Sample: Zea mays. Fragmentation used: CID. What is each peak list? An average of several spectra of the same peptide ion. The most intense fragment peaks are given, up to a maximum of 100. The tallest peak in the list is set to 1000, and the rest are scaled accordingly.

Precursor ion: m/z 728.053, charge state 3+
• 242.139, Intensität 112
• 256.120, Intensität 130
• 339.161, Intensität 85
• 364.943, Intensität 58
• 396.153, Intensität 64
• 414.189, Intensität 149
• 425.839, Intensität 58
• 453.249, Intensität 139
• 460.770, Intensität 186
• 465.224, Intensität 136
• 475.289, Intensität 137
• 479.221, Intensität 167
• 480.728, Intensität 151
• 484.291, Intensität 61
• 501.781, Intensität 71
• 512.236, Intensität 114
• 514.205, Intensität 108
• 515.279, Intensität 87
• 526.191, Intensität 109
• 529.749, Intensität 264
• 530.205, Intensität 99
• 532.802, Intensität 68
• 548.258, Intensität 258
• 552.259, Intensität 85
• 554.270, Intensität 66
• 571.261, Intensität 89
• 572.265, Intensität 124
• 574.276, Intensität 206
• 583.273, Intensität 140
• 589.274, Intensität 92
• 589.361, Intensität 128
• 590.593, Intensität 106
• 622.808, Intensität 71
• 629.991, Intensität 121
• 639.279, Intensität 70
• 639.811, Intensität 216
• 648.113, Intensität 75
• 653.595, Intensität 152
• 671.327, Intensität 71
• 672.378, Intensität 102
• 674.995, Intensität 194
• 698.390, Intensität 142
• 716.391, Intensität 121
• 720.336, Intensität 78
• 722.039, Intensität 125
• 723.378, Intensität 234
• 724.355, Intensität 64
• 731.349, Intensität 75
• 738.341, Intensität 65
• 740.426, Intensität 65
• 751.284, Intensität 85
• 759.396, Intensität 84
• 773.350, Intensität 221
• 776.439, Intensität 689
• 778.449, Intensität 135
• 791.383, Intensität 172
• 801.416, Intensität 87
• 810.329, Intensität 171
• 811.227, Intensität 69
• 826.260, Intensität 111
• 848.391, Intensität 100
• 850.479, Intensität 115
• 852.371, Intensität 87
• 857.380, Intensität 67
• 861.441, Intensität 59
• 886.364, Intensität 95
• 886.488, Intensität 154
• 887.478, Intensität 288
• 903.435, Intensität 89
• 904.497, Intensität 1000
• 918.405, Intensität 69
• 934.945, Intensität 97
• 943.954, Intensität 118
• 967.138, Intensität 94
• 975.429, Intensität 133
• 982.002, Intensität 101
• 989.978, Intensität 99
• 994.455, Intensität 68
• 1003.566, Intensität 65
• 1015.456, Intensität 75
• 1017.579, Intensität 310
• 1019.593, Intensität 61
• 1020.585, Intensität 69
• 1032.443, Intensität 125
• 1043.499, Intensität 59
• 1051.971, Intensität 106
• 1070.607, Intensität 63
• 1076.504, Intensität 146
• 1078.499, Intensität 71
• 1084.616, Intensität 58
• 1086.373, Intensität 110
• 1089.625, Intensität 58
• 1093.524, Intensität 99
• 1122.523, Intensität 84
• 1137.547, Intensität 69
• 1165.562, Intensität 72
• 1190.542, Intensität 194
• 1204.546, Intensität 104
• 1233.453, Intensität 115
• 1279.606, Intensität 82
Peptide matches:
1. SPTTTTTTTTTAIQSTIQSIK, strong
Mods: none
Chemical formula: C91H160N24O37
Theoretical neutral mass: 2181.1376 Da
Backbone bonds with an ion: 4 of 20
Marked peaks: 776.439 [y7], 904.497 [y8], 1017.579 [y9], 589.274 [b6], 672.378 [y6-NH3], 886.488 [y8-H2O], 887.478 [y8-NH3], 1070.607 [y10-H2O], 571.261 [b6-H2O], 773.350 [b8-H2O], 1076.504 [b11-H2O], 722.039 [precursor-H2O³⁺]